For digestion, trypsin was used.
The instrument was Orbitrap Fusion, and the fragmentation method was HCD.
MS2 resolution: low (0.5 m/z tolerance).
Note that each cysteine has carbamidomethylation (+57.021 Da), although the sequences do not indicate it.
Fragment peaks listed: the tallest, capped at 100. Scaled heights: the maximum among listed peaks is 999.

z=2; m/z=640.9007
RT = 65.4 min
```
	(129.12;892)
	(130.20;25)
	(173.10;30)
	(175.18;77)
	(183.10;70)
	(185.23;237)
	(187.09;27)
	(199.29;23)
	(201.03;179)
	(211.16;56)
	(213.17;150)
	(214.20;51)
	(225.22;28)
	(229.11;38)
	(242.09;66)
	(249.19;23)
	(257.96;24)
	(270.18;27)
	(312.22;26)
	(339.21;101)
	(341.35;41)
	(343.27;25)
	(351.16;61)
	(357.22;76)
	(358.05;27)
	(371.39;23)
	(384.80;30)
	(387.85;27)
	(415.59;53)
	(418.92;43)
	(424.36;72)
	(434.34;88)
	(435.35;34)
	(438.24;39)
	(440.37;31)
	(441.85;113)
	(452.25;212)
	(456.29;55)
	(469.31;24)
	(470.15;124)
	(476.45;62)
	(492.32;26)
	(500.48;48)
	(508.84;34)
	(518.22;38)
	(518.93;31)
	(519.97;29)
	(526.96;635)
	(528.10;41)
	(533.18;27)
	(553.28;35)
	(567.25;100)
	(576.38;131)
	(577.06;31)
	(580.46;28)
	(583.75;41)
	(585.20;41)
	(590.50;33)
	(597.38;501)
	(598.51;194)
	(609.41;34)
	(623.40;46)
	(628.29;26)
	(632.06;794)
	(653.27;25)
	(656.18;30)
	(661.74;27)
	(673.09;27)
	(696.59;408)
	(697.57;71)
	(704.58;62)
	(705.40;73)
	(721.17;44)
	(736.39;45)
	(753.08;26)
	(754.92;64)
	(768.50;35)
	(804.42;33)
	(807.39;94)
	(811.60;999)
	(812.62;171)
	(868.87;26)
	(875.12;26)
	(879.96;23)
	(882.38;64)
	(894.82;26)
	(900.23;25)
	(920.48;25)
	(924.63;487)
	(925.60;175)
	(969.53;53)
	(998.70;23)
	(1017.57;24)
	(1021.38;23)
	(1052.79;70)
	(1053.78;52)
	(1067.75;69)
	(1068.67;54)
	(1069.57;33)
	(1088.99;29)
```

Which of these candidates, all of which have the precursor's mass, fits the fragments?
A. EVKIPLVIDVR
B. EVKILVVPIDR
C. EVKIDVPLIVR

(C)
Count the b and y ions that match: 11 for A, 12 for B and 14 for C.

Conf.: 99%
Ions assigned: 175.18 y1; 201.03 a2; 211.16 b2-H2O; 229.11 b2; 339.21 b3-H2O; 357.22 b3; 358.05 b3 isotope; 452.25 b4-H2O; 470.15 b4; 500.48 y4; 526.96 y9^2; 567.25 b5-H2O; 576.38 y10^2; 580.46 y5-NH3; 597.38 y5; 598.51 y5 isotope; 632.06 p-H2O^2; 696.59 y6; 697.57 y6 isotope; 811.60 y7; 812.62 y7 isotope; 924.63 y8; 925.60 y8 isotope; 1052.79 y9; 1053.78 y9 isotope